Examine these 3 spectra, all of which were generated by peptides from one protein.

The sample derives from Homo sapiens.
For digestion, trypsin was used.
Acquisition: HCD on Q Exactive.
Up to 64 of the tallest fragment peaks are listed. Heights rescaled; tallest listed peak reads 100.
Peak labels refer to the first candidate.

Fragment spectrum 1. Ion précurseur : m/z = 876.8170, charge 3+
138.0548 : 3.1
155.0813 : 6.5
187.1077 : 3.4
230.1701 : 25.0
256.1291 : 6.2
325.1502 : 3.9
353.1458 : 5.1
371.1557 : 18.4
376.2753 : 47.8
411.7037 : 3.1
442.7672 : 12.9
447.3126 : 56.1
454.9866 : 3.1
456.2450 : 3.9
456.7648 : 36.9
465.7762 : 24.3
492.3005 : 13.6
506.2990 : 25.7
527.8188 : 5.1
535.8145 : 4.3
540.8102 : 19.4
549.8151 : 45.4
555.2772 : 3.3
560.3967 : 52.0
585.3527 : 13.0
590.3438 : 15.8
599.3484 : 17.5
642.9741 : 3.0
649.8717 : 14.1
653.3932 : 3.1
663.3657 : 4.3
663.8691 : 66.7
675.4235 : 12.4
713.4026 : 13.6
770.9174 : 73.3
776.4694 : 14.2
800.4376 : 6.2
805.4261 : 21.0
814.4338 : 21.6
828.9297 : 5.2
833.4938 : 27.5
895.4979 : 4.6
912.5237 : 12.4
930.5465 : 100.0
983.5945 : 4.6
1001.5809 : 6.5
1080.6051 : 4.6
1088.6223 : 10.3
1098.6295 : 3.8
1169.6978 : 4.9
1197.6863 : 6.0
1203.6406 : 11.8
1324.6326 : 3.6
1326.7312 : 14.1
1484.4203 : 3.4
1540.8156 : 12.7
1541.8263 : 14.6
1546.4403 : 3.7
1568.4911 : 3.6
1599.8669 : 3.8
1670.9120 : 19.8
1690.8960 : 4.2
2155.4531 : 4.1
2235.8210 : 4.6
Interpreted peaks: 155.0813 = int(PG), 187.1077 = int(VS), 230.1701 = intact tag, 256.1291 = int(SAP), 371.1557 = int(DSAP), 376.2753 = y1+, 447.3126 = y2+, 456.7648 = b7++, 465.7762 = y7++, 506.2990 = b8++, 540.8102 = b9-H2O++, 549.8151 = b9++, 555.2772 = int(PGTDLA), 560.3967 = y3+, 590.3438 = b10-H2O++, 599.3484 = b10++, 653.3932 = b4-NH3+, 663.8691 = b11++, 675.4235 = y4+, 713.4026 = b12++, 770.9174 = b13++, 776.4694 = y5+, 805.4261 = b14-H2O++, 814.4338 = b14++, 833.4938 = y6+, 895.4979 = b7-NH3+, 912.5237 = b7+, 930.5465 = y7+, 1001.5809 = y8+, 1080.6051 = b9-H2O+, 1088.6223 = y9+, 1098.6295 = b9+, 1169.6978 = a10+, 1197.6863 = b10+, 1203.6406 = y10+, 1326.7312 = b11+, 1540.8156 = b13+, 1541.8263 = b13+ isotope
Candidate: [TMT6plex]-RGQVGGQVSVEVDSAPGTDLAK[TMT6plex] (99%)

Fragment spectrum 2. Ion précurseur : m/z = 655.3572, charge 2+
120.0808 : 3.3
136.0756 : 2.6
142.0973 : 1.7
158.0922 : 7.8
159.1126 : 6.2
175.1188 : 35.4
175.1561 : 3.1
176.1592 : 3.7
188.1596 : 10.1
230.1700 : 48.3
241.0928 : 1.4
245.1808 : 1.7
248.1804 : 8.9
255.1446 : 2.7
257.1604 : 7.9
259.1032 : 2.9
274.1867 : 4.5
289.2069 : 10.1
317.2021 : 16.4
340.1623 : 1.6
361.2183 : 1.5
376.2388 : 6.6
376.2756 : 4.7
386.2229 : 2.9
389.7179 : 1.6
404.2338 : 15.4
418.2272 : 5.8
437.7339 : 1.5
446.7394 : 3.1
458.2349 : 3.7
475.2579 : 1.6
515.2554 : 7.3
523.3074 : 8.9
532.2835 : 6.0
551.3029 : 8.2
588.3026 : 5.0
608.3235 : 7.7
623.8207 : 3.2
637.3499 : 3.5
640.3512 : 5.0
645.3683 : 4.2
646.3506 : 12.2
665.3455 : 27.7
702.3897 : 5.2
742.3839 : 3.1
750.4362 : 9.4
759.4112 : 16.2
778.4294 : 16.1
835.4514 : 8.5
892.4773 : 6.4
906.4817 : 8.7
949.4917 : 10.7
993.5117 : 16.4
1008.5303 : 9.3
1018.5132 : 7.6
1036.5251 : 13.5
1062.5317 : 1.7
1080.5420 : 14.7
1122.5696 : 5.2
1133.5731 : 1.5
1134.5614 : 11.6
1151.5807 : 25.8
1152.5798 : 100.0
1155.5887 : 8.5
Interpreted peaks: 120.0808 = imm F, 158.0922 = y1-NH3+, 175.1188 = y1+, 230.1700 = intact tag, 257.1604 = y2-NH3+, 259.1032 = int(GGGS), 274.1867 = y2+, 289.2069 = a1+, 317.2021 = b1+, 361.2183 = y3+, 376.2388 = a2+, 386.2229 = b2-H2O+, 404.2338 = b2+, 458.2349 = y5-NH3+, 475.2579 = y5+, 515.2554 = y6-NH3+, 523.3074 = a3+, 532.2835 = y6+, 551.3029 = b3+, 608.3235 = b4+, 637.3499 = a5+, 645.3683 = y7+, 646.3506 = p-H2O++, 665.3455 = b5+, 702.3897 = y8+, 742.3839 = y9-NH3+, 750.4362 = a6+, 759.4112 = y9+, 778.4294 = b6+, 835.4514 = b7+, 892.4773 = b8+, 906.4817 = y10+, 949.4917 = b9+, 993.5117 = y11+, 1008.5303 = a10+, 1018.5132 = b10-H2O+, 1036.5251 = b10+
Candidate: [TMT6plex]-SSFGGLGGGSVR (99%)

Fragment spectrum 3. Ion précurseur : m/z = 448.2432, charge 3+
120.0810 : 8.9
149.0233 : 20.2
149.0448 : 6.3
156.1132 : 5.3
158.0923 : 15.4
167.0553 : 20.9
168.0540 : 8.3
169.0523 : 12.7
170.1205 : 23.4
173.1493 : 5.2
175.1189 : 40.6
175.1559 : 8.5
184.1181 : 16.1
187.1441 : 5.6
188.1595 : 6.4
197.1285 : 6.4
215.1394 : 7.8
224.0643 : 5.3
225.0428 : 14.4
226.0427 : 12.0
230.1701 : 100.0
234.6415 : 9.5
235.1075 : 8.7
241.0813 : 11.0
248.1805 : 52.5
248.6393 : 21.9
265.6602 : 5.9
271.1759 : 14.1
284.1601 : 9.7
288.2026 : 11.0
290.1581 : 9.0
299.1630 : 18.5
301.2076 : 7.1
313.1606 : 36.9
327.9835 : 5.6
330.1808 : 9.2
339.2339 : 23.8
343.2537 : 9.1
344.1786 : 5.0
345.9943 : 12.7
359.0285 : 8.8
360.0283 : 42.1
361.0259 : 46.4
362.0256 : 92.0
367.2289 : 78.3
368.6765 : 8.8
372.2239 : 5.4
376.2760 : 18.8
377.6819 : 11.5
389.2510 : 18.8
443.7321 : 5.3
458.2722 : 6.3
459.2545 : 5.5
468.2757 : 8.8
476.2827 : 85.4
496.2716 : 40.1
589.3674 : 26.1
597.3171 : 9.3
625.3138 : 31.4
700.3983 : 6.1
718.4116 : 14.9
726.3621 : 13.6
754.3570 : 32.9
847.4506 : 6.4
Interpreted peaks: 158.0923 = y1-NH3+, 175.1189 = y1+, 184.1181 = b1++, 187.1441 = int(TL-CO), 197.1285 = int(TL-H2O), 215.1394 = int(TL), 230.1701 = intact tag, 248.6393 = b2++, 271.1759 = y2-NH3+, 288.2026 = y2+, 313.1606 = b3++, 339.2339 = a1+, 367.2289 = b1+, 368.6765 = b4-H2O++, 372.2239 = y3-NH3+, 377.6819 = b4++, 389.2510 = y3+, 458.2722 = y4-H2O+, 459.2545 = y4-NH3+, 468.2757 = a2+, 476.2827 = y4+, 496.2716 = b2+, 589.3674 = y5+, 597.3171 = a3+, 625.3138 = b3+, 700.3983 = y6-H2O+, 718.4116 = y6+, 726.3621 = a4+, 754.3570 = b4+, 847.4506 = y7+
Candidate: [TMT6plex]-HEEEISTLR (99%)

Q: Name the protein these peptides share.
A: Keratin, type I cytoskeletal 19 (KRT19, P08727).

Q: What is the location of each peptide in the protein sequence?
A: SSFGGLGGGSVR (13-24), HEEEISTLR (218-226), RGQVGGQVSVEVDSAPGTDLAK (226-247).

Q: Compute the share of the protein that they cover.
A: covered=42; length=400 residues; coverage=10%